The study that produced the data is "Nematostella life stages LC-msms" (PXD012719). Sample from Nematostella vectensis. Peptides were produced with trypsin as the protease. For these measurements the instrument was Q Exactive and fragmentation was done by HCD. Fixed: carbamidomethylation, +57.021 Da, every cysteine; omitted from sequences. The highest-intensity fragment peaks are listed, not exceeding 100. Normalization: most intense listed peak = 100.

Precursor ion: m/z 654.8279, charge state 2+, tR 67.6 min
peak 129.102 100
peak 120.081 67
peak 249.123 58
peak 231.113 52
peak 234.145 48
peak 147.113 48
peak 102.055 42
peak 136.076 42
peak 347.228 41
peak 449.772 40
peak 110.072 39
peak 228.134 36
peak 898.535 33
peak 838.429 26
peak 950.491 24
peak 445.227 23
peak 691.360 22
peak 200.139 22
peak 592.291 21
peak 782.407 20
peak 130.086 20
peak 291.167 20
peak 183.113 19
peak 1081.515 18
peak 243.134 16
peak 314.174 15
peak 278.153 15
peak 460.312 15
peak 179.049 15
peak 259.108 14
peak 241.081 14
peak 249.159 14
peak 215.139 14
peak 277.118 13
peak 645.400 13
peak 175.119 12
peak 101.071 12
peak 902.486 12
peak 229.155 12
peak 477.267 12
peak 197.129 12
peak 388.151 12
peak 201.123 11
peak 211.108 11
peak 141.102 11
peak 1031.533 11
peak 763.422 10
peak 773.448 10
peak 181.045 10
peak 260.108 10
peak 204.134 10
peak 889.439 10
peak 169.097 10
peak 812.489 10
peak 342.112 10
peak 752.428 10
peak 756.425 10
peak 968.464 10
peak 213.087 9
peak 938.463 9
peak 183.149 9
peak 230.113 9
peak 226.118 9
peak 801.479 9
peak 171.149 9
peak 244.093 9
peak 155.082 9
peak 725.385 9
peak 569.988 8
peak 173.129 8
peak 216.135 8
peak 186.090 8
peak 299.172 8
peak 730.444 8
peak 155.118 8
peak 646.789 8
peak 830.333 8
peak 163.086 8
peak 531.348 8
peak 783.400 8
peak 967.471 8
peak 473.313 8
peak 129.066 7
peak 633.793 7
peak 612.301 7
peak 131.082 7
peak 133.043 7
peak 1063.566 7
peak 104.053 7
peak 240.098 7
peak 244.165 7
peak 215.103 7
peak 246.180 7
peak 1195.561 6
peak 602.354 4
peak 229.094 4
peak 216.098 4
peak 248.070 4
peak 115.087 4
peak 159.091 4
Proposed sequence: INNEFVDSVSGK (prob. 0.99)
Formula: C56H89N15O21
Calculated mass: 1307.6357 Da
Precursor mass error: +4.2 ppm
Share of listed intensity explained: 31%
Backbone bonds with an ion: 10 of 11
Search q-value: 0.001
Protein: Aldehyde dehydrogenase domain-containing protein (NEMVEDRAFT_v1g245626, A7SJA5)
Residues: 13-24
Taxon: Nematostella vectensis
Measured neutral mass: 1307.641 Da
Fragment assignments:
- imm E, 102.055
- imm F, 120.081
- y1-18, 129.102
- y1-17, 130.086
- y1, 147.113
- a2, 200.139
- y2, 204.134
- b2-17, 211.108
- b2, 228.134
- y3, 291.167
- y5, 477.267
- y6, 592.291
- y7, 691.360
- y8, 838.429
- y9, 967.471
- y10, 1081.515
- y11, 1195.561
Likely co-fragmented peptide: EFEEQNAILSK, 2+, precursor 654.33. Ions: y2 234.145, b2 277.118, y3 347.228, y4 460.312, y5 531.348, y7 773.448, y9 1031.533